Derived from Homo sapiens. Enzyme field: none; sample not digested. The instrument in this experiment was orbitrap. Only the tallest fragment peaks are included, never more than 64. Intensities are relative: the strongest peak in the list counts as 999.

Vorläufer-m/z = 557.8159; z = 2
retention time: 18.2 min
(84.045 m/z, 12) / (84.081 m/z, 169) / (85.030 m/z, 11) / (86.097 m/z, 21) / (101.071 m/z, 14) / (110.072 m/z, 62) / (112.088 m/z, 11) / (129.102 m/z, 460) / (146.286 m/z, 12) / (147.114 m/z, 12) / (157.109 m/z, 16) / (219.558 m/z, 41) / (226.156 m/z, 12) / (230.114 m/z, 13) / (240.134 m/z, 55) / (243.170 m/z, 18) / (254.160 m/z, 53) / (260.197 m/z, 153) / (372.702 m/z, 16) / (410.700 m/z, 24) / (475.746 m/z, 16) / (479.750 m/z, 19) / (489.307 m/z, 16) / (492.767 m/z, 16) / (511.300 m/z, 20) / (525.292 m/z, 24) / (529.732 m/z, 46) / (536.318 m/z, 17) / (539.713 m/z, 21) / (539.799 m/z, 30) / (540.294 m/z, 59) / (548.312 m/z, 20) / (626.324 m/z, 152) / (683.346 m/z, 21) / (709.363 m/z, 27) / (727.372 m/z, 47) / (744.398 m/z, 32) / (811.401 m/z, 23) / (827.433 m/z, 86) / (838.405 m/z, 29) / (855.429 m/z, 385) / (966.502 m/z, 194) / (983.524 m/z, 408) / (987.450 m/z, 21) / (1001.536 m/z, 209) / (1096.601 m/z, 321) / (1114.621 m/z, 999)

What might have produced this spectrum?
RPKEDTQKL (prob. 99%)

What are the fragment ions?
  84.05 immonium E-H2O
  84.08 immonium K-NH3
  86.10 immonium L/I
  101.07 immonium Q
  112.09 immonium R-NH3
  243.17 y2-NH3
  254.16 b2
  260.20 y2
  489.31 y4
  511.30 b4
  626.32 b5
  709.36 b6-H2O
  727.37 b6
  827.43 a7
  838.41 b7-NH3
  855.43 b7
  966.50 b8-NH3
  983.52 b8
  1114.62 prec

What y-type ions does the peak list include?
y2 and y4.

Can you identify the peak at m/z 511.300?
At m/z 511.300: b4, corresponding to the first 4 residues (RPKE), charge 1+.

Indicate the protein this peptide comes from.
Folliculin (FLCN, Q8NFG4), residues 527 to 535.